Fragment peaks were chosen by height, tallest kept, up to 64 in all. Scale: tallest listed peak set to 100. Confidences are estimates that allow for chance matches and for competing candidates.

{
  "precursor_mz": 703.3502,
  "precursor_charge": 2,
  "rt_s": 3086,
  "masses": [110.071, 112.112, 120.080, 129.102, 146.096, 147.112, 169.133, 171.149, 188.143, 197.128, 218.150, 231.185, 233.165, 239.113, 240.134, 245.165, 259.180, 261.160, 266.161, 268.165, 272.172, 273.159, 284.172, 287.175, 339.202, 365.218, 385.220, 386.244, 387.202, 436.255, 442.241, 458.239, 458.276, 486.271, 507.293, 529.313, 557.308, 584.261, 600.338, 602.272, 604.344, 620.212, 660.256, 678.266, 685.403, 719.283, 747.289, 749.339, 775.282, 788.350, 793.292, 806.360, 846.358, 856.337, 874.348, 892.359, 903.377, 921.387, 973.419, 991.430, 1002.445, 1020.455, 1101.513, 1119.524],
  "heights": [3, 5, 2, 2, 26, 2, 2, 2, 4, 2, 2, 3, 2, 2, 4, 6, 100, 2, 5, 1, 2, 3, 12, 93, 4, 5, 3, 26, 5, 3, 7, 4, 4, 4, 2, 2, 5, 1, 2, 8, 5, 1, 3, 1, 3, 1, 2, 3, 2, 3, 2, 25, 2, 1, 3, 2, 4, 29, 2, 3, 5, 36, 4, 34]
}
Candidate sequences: {"[Delta:H(2)C(2)]-LFVVDGFC[Carbamidomethyl]GTHK": 0.85, "another sequence or form": 0.15}
Monoisotopic mass: 1404.6860 Da; Precursor error: -0.1 ppm; Cleavages seen: 10 of 11; From protein: Phosphoenolpyruvate carboxykinase (ATP) (pckA, A0A2D3L7E1); Order taken from the database: L1-F2
Fragment ions: {"259.180": "a2", "287.175": "b2", "1020.455": "y9", "1119.524": "y10", "921.387": "y8", "386.244": "b3", "806.360": "y7", "284.172": "y2", "602.272": "y5", "442.241": "y4", "112.112": "a1", "1002.445": "y9-H2O", "266.161": "y2-H2O", "903.377": "y8-H2O", "1101.513": "y10-H2O", "788.350": "y7-H2O", "749.339": "y6", "385.220": "y3", "110.071": "imm H", "129.102": "y1-H2O", "120.080": "imm F", "147.112": "y1", "239.113": "internal TH", "600.338": "b5", "584.261": "y5-H2O"}

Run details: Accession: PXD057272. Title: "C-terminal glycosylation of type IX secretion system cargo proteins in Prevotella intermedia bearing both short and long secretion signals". Sample source (organism): Prevotella intermedia ATCC 25611 = DSM 20706. Conditions of this sample: strain: ATCC 25611; medium: brain-heart infusion and tryptic soy broth with hemin, vitamin K and cysteine; time: 24 h growth. The enzyme used for digestion was trypsin. Acquisition instrument: Orbitrap Fusion Lumos.